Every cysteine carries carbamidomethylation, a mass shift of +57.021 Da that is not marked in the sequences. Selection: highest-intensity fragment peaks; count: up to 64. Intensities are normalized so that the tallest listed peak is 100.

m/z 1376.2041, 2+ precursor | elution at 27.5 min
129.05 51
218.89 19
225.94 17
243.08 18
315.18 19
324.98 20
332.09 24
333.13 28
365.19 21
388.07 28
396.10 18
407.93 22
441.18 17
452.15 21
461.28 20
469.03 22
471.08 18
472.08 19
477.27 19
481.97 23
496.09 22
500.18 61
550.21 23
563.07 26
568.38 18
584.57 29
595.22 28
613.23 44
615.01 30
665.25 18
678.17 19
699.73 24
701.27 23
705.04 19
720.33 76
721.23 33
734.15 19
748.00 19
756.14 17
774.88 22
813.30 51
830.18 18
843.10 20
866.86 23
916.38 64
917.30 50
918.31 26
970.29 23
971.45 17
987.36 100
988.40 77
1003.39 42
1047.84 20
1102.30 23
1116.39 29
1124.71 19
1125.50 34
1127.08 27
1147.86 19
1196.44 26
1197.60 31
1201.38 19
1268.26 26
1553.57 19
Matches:
- NKGTVISLQSFLCNSDAPVGTTQVSK, probability 90%
Mods: only the fixed ones
Intensity explained: 39%
Backbone bonds with an ion: 9 of 25
Protein: Eukaryotic initiation factor 4B (eIF4B, Q7PLL3)
Location: 11-36
Organism: Drosophila melanogaster
Observed mass: 2750.394 Da
Peak annotations:
  129.05 y1-H2O
  225.94 b2-NH3
  243.08 b2
  315.18 y3-H2O
  333.13 y3
  461.28 y4
  472.08 a5
  500.18 b5
  595.22 b6-H2O
  613.23 b6
  720.33 y7
  721.23 y7 isotope
  813.30 b8
  916.38 y9
  987.36 y10
  988.40 y10 isotope

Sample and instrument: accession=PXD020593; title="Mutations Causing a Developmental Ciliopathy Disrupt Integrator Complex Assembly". The study covers Drosophila melanogaster and Homo sapiens. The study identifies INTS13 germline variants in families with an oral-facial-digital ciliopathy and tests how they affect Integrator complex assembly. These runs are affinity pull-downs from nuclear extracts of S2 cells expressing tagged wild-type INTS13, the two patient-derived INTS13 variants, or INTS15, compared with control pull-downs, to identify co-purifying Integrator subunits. Experimental condition: strain: S2. Protease used: trypsin. The experiment used Orbitrap Fusion as its mass spectrometer. The fragment scans are low resolution (about ±0.5 m/z).